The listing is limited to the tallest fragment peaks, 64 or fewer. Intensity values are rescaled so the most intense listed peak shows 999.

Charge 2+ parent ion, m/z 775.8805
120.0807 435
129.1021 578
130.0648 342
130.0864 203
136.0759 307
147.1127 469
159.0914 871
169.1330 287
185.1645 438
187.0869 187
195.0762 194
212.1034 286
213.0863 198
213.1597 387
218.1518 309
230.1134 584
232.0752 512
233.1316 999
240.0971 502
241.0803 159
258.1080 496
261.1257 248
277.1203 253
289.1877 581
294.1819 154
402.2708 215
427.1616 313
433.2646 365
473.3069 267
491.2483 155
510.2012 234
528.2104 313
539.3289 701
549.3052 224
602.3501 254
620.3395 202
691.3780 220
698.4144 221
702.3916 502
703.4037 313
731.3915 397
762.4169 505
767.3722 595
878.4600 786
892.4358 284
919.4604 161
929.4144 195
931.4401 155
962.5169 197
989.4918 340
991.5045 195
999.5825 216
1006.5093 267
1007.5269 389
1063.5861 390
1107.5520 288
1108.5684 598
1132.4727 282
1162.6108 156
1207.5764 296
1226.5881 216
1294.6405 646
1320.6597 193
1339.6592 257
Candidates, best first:
1. QEWTQFEEALAAK: 99%
Modified residues: none; Formula: C70H103N17O23; Calculated mass: 1549.7413 Da; Mass error: +3.3 ppm; Explained intensity: 37%; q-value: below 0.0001; From protein: SLY1 protein (SMACR_07829, A0A8S8ZNL5); Location: 468-480; Protein's organism: Sordaria macrospora; Residues the ladder does not order: Q1-E2, W3-T4
Annotation: 147.1127 y1, 218.1518 y2, 289.1877 y3, 402.2708 y4, 473.3069 y5, 602.3501 y6, 731.3915 y7, 878.4600 y8, 1006.5093 y9, 258.1080 b2, 129.1021 y1-H2O, 130.0864 y1-NH3, 989.4918 y9-NH3, 240.0971 b2-H2O, 241.0803 b2-NH3, 427.1616 b3-NH3, 528.2104 b4-NH3, 230.1134 a2, 120.0807 Imm-F, 159.0914 Imm-W

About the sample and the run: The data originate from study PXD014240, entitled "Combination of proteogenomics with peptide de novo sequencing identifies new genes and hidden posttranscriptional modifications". In terms of species, the sample is from Sordaria macrospora. Sample details: strain: R19027 (wild type); genotype: wild type; genome: PRJNA391581; material: mycelium; time: 7 days; medium: BMM liquid medium; method: trypsin digestion, pH 8. Proteins were cut into peptides with trypsin.